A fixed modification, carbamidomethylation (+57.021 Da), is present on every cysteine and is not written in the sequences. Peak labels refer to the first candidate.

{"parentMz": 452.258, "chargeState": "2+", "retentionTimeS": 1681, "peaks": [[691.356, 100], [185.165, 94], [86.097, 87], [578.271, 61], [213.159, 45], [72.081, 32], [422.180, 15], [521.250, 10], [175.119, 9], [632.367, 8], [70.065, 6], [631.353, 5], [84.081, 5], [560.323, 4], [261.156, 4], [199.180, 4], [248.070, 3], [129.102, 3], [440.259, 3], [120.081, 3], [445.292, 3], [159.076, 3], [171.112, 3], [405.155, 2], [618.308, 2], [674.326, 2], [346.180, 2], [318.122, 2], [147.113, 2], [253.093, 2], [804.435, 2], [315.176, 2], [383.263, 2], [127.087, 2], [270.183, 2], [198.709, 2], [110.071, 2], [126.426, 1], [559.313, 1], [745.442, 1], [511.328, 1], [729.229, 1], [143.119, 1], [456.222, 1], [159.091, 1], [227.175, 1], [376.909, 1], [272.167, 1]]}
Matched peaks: 691.356: y6, 185.165: a2, 86.097: Imm-L/I, 578.271: y5, 213.159: b2, 72.081: Imm-V, 422.180: y3, 521.250: y4, 175.119: y1, 199.180: IL-CO internal, 248.070: SC internal, 171.112: LG internal, 405.155: y3-NH3, 674.326: y6-NH3, 346.180: y6^2+, 318.122: y2-NH3, 804.435: y7, 383.263: b4, 270.183: LGV internal, 143.119: LG-CO internal, 227.175: IL internal
Possible identities:
* VILGVSCR	0.99
Elemental formula: C38H70N12O11S
Theoretical neutral mass: 902.5008 Da
Protein match: Piwi domain-containing protein (SMACR_08605, A0A8S8ZP79)
Observed mass: 902.501 Da

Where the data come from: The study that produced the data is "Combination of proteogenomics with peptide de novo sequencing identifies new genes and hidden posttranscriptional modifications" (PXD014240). Biological source: Sordaria macrospora. Proteins were digested with trypsin.